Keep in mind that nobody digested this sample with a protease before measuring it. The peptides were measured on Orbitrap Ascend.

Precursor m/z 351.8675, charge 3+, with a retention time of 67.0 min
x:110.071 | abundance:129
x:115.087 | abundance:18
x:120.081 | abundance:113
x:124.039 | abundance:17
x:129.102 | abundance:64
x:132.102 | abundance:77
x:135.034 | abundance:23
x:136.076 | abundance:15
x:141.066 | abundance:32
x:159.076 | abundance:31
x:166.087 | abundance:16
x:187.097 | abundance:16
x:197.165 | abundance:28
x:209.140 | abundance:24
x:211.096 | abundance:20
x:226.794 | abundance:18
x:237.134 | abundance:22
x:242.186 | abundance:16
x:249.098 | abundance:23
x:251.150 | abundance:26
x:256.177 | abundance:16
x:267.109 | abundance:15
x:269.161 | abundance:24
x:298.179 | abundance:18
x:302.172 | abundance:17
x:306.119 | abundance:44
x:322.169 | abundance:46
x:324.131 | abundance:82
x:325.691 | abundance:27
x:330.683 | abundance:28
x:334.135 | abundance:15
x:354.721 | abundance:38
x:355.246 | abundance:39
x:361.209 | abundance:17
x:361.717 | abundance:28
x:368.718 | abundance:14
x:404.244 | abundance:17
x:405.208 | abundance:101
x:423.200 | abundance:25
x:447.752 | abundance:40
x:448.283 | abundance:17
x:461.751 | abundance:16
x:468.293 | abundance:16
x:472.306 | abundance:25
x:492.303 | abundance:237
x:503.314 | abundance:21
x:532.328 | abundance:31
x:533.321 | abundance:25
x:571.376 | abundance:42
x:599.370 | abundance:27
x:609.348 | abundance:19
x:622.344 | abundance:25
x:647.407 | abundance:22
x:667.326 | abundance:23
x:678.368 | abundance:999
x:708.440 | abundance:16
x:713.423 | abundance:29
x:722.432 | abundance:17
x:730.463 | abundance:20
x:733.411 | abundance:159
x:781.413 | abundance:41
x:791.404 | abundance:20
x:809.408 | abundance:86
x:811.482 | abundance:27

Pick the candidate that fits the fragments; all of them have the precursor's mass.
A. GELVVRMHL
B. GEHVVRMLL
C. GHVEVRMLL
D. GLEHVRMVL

(B)
In terms of matched b and y ions, the counts are 3 for A, 9 for B, 7 for C and 2 for D.

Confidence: 99%
Assigned peaks: 110.071 (Imm-H); 132.102 (y1); 159.076 (a2); 209.140 (int HV-CO); 237.134 (int HV); 249.098 (int EH-H2O); 256.177 (int VR); 267.109 (int EH); 306.119 (b3-H2O); 324.131 (b3); 330.683 (b6-H2O++); 355.246 (int VVR); 405.208 (b7++); 423.200 (b4); 461.751 (b8++); 492.303 (int HVVR); 532.328 (y4); 678.368 (b6); 730.463 (y6); 781.413 (a7); 791.404 (b7-H2O); 809.408 (b7)